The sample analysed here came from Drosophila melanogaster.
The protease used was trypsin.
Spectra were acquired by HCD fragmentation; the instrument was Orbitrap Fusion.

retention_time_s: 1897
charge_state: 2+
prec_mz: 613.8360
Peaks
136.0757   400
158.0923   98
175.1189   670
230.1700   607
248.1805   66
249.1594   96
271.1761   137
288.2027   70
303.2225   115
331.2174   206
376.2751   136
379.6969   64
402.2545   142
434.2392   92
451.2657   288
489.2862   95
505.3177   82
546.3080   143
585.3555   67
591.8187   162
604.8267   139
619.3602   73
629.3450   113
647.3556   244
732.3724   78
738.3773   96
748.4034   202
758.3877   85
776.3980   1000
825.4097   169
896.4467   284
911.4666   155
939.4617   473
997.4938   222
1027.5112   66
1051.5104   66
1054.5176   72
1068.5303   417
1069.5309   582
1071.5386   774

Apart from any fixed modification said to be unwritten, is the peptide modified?
Affirmative: a TMT 6/10/11-plex tag on the N-terminus.

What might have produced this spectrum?
(+229.16)-TASGTEYIR (90%)

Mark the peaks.
175.12: y1+, 288.20: y2+, 451.27: y3+, 738.38: y6+, 825.41: y7+, 896.45: y8+, 331.22: b1+, 402.25: b2+, 489.29: b3+, 546.31: b4+, 647.36: b5+, 776.40: b6+, 939.46: b7+, 158.09: y1-NH3+, 271.18: y2-NH3+, 434.24: y3-NH3+, 629.35: b5-H2O+, 758.39: b6-H2O+, 303.22: a1+, 619.36: a5+, 748.40: a6+, 911.47: a7+, 604.83: p-H2O++, 136.08: Imm-Y, 230.17: tag ion

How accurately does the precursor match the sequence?
Calculation gives m/z 613.8326, hence an error of +5.6 ppm.

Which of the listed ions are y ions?
y1, y2, y3, y6, y7 and y8.